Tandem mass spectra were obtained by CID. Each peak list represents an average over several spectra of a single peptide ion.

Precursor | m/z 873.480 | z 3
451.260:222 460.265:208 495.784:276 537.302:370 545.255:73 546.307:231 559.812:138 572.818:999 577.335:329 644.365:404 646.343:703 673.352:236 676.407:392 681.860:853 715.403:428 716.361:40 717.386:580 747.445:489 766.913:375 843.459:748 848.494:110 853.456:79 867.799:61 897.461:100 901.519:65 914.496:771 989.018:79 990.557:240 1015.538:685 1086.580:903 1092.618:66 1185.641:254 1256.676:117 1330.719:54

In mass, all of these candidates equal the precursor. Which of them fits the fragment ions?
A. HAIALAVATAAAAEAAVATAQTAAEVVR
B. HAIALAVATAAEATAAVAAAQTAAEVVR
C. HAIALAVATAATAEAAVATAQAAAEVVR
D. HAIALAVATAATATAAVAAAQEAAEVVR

C, peptide HAIALAVATAATAEAAVATAQAAAEVVR.

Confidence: 0.99
Labelled peaks: 572.818 b13-H2O++, 1086.580 y11, 681.860 b15++, 914.496 y9, 843.459 y8, 646.343 b14++, 1015.538 y10, 717.386 b16++, 747.445 b8, 715.403 y7, 644.365 y6, 676.407 b7, 766.913 b17++, 537.302 b12-H2O++, 577.335 b6, 495.784 b11++, 1185.641 y12, 990.557 b11, 546.307 b12++, 451.260 b10-H2O++, 460.265 b10++, 1256.676 y13, 848.494 b9, 897.461 y9-NH3, 901.519 b10-H2O, 867.799 prec-NH3+++